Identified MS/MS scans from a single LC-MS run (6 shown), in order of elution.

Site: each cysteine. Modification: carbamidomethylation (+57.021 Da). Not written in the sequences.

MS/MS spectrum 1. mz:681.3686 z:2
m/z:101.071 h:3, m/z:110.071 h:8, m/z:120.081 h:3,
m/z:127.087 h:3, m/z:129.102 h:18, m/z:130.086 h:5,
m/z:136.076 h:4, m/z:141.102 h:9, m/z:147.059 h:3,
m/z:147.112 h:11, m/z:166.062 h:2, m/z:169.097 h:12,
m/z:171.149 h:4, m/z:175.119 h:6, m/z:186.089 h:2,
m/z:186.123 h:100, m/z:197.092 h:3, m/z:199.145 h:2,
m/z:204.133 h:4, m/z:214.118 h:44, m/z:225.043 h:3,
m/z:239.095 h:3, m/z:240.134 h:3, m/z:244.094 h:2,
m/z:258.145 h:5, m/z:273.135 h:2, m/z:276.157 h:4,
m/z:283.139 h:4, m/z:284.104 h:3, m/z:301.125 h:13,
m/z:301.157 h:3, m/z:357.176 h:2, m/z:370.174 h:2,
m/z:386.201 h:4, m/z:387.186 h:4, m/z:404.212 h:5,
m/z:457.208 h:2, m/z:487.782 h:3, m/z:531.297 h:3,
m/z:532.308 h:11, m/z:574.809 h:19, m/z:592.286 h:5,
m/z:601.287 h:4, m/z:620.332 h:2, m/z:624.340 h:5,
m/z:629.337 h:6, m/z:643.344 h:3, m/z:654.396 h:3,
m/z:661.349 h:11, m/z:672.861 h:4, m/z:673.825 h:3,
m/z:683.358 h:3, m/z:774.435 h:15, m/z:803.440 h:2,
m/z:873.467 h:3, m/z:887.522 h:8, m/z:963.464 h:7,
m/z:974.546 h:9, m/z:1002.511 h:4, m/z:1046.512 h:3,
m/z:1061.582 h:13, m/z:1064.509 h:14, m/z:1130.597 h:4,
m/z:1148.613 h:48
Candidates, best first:
  NVSSSLLEKQEK [0.99]
Modified residues: none | Species: Homo sapiens
Identified fragments: 147.11 (y1), 276.16 (y2), 404.21 (y3), 532.31 (y4), 661.35 (y5), 774.44 (y6), 887.52 (y7), 974.55 (y8), 487.78 (y8 2+), 1061.58 (y9), 531.30 (y9 2+), 1148.61 (y10), 574.81 (y10 2+), 624.34 (y11 2+), 214.12 (b2), 129.10 (y1-H2O), 130.09 (y1-NH3), 258.15 (y2-H2O), 386.20 (y3-H2O), 387.19 (y3-NH3), 643.34 (y5-H2O), 1130.60 (y10-H2O), 197.09 (b2-NH3), 283.14 (b3-H2O), 370.17 (b4-H2O), 457.21 (b5-H2O), 186.12 (a2), 101.07 (immonium Q)

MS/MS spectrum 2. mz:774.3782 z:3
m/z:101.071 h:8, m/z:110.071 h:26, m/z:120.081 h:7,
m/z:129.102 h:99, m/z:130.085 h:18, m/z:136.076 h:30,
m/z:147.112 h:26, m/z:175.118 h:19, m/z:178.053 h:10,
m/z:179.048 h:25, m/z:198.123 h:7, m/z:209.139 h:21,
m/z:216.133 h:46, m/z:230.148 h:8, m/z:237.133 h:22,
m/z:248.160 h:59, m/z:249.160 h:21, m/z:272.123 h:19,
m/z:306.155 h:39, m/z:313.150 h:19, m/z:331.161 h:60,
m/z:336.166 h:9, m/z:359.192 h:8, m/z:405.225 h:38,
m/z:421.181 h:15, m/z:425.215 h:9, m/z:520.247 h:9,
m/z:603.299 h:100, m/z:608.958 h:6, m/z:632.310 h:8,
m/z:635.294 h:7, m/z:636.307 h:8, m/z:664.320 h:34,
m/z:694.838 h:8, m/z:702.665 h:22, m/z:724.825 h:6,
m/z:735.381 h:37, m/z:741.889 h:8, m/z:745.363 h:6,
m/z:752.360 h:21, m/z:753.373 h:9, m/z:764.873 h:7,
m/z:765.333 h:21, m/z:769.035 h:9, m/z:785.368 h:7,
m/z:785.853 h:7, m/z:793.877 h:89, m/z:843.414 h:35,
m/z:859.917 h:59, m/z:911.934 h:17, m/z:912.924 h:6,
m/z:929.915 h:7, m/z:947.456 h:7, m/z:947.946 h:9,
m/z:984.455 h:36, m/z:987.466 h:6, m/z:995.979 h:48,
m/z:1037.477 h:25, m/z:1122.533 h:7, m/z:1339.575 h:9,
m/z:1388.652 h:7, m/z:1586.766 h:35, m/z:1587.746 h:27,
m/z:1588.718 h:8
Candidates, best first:
  SKDPAHVPMLAGNREDPEETK [0.99]
Modified residues: none | Species: Homo sapiens
Identified fragments: 147.11 (y1), 248.16 (y2), 603.30 (y5), 745.36 (y13 2+), 1586.77 (y14), 793.88 (y14 2+), 843.41 (y15 2+), 911.93 (y16 2+), 947.46 (y17 2+), 995.98 (y18 2+), 702.67 (y19 3+), 216.13 (b2), 331.16 (b3), 636.31 (b6), 735.38 (b7), 859.92 (b16 2+), 1037.48 (b19 2+), 129.10 (y1-H2O), 130.09 (y1-NH3), 230.15 (y2-H2O), 359.19 (y3-H2O), 785.37 (y14-NH3 2+), 987.47 (y18-NH3 2+), 198.12 (b2-H2O), 313.15 (b3-H2O), 209.14 (internal HV-CO), 237.13 (internal HV), 306.16 (internal PAH), 405.23 (internal PAHV), 421.18 (internal DPAH), 110.07 (immonium H)

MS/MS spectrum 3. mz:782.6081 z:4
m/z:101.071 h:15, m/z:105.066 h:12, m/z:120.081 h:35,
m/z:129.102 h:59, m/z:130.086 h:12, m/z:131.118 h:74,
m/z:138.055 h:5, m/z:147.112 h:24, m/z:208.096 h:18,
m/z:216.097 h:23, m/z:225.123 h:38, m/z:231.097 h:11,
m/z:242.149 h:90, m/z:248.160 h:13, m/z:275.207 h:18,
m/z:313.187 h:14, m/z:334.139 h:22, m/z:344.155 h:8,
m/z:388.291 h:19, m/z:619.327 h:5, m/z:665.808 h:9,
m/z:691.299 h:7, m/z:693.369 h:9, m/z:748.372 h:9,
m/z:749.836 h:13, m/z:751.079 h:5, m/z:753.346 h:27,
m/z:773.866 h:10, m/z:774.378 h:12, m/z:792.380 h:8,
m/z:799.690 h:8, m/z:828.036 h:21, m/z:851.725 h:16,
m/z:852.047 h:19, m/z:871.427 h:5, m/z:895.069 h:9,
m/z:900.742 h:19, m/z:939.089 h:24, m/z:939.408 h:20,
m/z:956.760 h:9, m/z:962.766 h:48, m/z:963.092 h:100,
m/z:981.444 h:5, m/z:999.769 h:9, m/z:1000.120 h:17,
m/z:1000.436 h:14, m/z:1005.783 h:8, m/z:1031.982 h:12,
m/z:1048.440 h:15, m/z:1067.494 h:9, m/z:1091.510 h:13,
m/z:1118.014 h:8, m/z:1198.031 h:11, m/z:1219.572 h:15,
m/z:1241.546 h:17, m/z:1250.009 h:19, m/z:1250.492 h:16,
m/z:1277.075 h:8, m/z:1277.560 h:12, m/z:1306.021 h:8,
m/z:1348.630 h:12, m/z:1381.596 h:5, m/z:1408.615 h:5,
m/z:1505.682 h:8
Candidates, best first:
  LQADFASCTATHRYPPSSSEECEDIKK [0.99]
Modified residues: only the fixed ones | Species: Homo sapiens
Identified fragments: 147.11 (y1), 275.21 (y2), 388.29 (y3), 792.38 (y6), 1408.62 (y12), 1505.68 (y13), 753.35 (y13 2+), 981.44 (y16 2+), 1031.98 (y17 2+), 1067.49 (y18 2+), 1118.01 (y19 2+), 1198.03 (y20 2+), 1241.55 (y21 2+), 828.04 (y21 3+), 1277.08 (y22 2+), 851.73 (y22 3+), 900.74 (y23 3+), 939.09 (y24 3+), 962.77 (y25 3+), 242.15 (b2), 313.19 (b3), 129.10 (y1-H2O), 130.09 (y1-NH3), 774.38 (y6-H2O), 225.12 (b2-NH3), 1048.44 (b10-NH3), 334.14 (internal ADF), 101.07 (immonium Q), 120.08 (immonium F), 963.09 (y25 3+ isotope)

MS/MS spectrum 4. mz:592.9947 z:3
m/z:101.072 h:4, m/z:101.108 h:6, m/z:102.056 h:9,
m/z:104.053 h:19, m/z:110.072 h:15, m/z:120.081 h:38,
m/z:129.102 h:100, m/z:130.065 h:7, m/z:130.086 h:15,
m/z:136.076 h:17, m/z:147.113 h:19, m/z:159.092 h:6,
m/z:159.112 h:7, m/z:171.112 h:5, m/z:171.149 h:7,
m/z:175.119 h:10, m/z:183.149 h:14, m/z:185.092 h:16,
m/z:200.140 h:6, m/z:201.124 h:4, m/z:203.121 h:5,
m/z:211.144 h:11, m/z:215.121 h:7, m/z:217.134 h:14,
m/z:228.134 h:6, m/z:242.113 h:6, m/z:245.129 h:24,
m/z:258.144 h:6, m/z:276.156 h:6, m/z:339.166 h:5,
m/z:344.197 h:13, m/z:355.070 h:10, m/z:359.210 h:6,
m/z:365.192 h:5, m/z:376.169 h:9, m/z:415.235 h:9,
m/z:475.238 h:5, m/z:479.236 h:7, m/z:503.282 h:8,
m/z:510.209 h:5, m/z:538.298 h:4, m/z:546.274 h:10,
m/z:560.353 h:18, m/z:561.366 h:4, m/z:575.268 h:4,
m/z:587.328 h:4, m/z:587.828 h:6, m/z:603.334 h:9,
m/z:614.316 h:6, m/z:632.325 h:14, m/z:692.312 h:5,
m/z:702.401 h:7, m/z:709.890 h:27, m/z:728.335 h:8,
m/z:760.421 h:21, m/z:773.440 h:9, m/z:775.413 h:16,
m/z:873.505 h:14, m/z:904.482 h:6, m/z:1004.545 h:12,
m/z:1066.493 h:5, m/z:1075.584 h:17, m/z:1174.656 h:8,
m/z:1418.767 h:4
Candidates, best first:
  KVMPFVAMIKENLEK [0.99]
Modified residues: none | Species: Homo sapiens
Identified fragments: 147.11 (y1), 276.16 (y2), 503.28 (y4), 632.33 (y5), 760.42 (y6), 873.51 (y7), 1004.55 (y8), 1075.58 (y9), 538.30 (y9 2+), 1174.66 (y10), 587.83 (y10 2+), 1418.77 (y12), 709.89 (y12 2+), 775.41 (y13 2+), 359.21 (b3), 603.33 (b5), 702.40 (b6), 773.44 (b7), 904.48 (b8), 129.10 (y1-H2O), 130.09 (y1-NH3), 258.14 (y2-H2O), 614.32 (y5-H2O), 211.14 (b2-NH3), 101.11 (a1), 587.33 (precursor-NH3 3+), 171.11 (internal VA), 200.14 (internal NL-CO), 217.13 (internal PF-CO), 228.13 (internal NL), 245.13 (internal PF), 344.20 (internal PFV), 376.17 (internal MPF), 415.24 (internal PFVA), 475.24 (internal VMPF), 546.27 (internal PFVAM), 102.06 (immonium E), 104.05 (immonium M), 120.08 (immonium F)

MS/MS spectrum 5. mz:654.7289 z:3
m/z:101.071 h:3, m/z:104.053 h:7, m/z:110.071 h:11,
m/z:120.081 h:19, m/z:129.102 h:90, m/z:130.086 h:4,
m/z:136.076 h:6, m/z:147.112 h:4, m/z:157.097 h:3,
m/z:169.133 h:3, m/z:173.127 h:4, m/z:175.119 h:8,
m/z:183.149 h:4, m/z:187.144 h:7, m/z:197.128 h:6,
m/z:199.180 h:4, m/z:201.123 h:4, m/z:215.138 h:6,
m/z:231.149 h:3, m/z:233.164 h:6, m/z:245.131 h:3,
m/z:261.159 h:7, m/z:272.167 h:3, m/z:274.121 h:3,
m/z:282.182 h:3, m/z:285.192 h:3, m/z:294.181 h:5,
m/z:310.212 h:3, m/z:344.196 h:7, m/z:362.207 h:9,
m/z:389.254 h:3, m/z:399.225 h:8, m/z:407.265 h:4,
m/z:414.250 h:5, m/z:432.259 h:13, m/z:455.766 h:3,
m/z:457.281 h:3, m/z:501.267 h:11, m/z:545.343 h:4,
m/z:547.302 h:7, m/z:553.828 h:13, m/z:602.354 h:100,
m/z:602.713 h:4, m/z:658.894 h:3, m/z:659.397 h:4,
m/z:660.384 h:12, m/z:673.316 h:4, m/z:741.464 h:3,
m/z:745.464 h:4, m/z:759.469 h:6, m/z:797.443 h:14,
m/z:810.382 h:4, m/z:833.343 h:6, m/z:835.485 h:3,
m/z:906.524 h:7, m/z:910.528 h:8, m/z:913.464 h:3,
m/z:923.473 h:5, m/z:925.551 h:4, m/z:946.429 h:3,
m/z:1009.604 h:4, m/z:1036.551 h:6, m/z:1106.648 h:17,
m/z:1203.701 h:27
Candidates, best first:
  GVKFLTLPPVLHLQLMR [0.99]
Modified residues: none | Species: Homo sapiens
Identified fragments: 175.12 (y1), 547.30 (y4), 660.38 (y5), 797.44 (y6), 399.23 (y6 2+), 910.53 (y7), 455.77 (y7 2+), 1009.60 (y8), 1106.65 (y9), 553.83 (y9 2+), 1203.70 (y10), 602.35 (y10 2+), 658.89 (y11 2+), 157.10 (b2), 285.19 (b3), 432.26 (b4), 545.34 (b5), 759.47 (b7), 414.25 (b4-H2O), 741.46 (b7-H2O), 129.10 (a2), 169.13 (internal PV-CO), 187.14 (internal LT-CO), 197.13 (internal PV), 215.14 (internal LT), 233.16 (internal FL-CO), 245.13 (internal LM), 261.16 (internal FL), 294.18 (internal PPV), 310.21 (internal PVL), 344.20 (internal FLT-H2O), 362.21 (internal FLT), 389.25 (internal KFL), 407.27 (internal LPPV), 101.07 (immonium Q), 104.05 (immonium M), 110.07 (immonium H), 120.08 (immonium F), 659.40 (y11 2+ isotope)

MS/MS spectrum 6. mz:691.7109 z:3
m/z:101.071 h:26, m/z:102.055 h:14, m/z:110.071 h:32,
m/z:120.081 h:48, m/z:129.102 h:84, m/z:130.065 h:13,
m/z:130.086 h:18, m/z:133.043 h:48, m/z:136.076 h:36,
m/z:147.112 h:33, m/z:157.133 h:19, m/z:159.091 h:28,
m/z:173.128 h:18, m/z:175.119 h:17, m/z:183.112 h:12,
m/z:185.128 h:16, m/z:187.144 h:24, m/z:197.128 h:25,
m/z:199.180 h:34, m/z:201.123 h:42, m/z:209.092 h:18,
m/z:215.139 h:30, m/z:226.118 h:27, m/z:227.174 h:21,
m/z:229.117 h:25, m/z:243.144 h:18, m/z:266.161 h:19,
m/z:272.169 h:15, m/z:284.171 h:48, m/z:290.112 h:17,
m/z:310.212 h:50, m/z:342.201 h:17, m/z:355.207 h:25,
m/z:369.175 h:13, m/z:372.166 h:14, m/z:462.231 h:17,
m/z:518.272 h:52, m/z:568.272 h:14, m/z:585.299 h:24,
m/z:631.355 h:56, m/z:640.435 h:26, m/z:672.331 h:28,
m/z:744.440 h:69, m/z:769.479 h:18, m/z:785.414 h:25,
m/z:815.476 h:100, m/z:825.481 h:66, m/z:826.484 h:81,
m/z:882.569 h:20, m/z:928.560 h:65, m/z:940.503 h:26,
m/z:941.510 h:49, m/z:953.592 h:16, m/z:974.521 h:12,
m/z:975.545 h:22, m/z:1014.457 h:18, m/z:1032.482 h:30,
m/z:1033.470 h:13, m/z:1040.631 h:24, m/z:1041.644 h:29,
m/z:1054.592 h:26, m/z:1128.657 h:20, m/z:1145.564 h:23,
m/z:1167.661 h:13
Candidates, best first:
  NKQDVSLCSLLALIYAHK [0.99]
Modified residues: only the fixed ones | Species: Homo sapiens
Identified fragments: 147.11 (y1), 284.17 (y2), 355.21 (y3), 518.27 (y4), 631.36 (y5), 744.44 (y6), 815.48 (y7), 928.56 (y8), 1041.64 (y9), 243.14 (b2), 585.30 (b5), 672.33 (b6), 785.41 (b7), 1032.48 (b9), 1145.56 (b10), 129.10 (y1-H2O), 130.09 (y1-NH3), 266.16 (y2-H2O), 226.12 (b2-NH3), 568.27 (b5-NH3), 1014.46 (b9-H2O), 157.13 (internal LA-CO), 173.13 (internal SL-CO), 183.11 (internal SL-H2O), 185.13 (internal LA), 199.18 (internal LL-CO), 201.12 (internal SL), 227.17 (internal LL), 372.17 (internal YAH), 101.07 (immonium Q), 110.07 (immonium H), 133.04 (immonium C(cam)), 136.08 (immonium Y)

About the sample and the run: Material from Homo sapiens was analysed. Ejaculated human spermatozoa proteins fractionated and trypsin-digested; shotgun LC-MS/MS on Q Exactive instruments, with targeted LC-SRM and immunohistochemistry validation. Sample conditions: material: ejaculated spermatozoa. Digestion: trypsin. Peptides were fragmented with HCD.